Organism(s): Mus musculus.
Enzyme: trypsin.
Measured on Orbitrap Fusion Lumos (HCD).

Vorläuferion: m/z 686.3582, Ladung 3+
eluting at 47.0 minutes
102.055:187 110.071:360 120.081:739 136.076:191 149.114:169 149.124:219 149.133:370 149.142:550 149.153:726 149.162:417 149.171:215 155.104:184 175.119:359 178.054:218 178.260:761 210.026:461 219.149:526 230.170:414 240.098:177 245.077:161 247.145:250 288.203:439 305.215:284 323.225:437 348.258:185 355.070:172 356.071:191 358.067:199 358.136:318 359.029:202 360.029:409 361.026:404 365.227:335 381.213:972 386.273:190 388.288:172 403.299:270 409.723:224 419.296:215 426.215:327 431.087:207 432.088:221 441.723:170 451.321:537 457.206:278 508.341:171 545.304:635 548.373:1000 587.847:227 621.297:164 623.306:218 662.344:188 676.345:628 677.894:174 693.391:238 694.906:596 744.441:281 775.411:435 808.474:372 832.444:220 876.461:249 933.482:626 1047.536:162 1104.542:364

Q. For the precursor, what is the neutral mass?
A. The neutral mass is 2056.053 Da, from (m/z − 1.00728) × 3.

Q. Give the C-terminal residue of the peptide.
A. Residue: arginine (R).

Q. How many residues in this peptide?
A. A total of 16 residues.

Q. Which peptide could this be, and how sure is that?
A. VFDK(+304.21)ESNGTVMGAELR (99%)

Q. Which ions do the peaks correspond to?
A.
E immonium: 102.055
F immonium: 120.081
y1+: 175.119
a2+: 219.149
b2+: 247.145
y2+: 288.203
intact tag: 305.215
y5+: 545.304
y6+: 676.345
y7+: 775.411
y8+: 876.461
y9+: 933.482

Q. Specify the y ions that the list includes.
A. y1, y2, y5, y6, y7, y8 and y9.

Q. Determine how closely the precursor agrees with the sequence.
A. Computed m/z 686.3601, giving -2.7 ppm error.

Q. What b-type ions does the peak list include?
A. b2.

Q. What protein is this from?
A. Myosin light chain 4 (Myl4, P09541), residues 137 to 152.